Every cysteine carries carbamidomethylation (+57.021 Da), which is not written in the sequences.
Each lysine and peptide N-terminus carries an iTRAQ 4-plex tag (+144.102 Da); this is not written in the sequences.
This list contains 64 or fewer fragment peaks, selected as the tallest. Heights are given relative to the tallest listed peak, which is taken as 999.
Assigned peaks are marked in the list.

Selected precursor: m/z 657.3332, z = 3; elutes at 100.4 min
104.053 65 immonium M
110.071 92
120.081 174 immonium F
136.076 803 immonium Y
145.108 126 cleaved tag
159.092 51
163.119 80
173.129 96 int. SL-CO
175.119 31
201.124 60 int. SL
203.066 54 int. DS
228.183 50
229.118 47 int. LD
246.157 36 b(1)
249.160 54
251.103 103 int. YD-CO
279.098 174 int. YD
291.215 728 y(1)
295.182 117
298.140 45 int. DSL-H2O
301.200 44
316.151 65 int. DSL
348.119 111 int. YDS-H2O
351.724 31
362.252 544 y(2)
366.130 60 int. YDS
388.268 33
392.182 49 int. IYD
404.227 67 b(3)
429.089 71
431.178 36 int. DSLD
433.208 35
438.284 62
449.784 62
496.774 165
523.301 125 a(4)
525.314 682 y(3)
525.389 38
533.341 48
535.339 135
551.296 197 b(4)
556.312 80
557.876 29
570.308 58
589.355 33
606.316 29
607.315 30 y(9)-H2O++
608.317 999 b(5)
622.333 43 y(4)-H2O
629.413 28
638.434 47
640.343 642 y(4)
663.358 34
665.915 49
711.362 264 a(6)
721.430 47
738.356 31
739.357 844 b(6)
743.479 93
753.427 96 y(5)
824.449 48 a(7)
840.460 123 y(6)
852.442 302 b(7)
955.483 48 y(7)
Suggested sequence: TTGFGMIYDSLDYAK (near certain, 99%)
Mods: only the fixed ones
Formula: C84[13C]6H136N18[15N]2O27S
Calculated monoisotopic mass: 1968.9747 Da
Precursor mass error: +1.6 ppm
Protein: Small ribosomal subunit protein eS24 (RPS24, P62847)
Taxon: Homo sapiens
Neutral mass: 1968.978 Da
Residues the ladder does not order: T2-G3

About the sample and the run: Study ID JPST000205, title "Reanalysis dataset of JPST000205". The sample is from Homo sapiens. The sample: strain: HCT116; material: cells; health: colorectal cancer; itraq mix: metastatic clone (116, 117) vs non-metastatic parent clone (114, 115). The digest was prepared with trypsin. The spectra were recorded on LTQ Orbitrap Velos.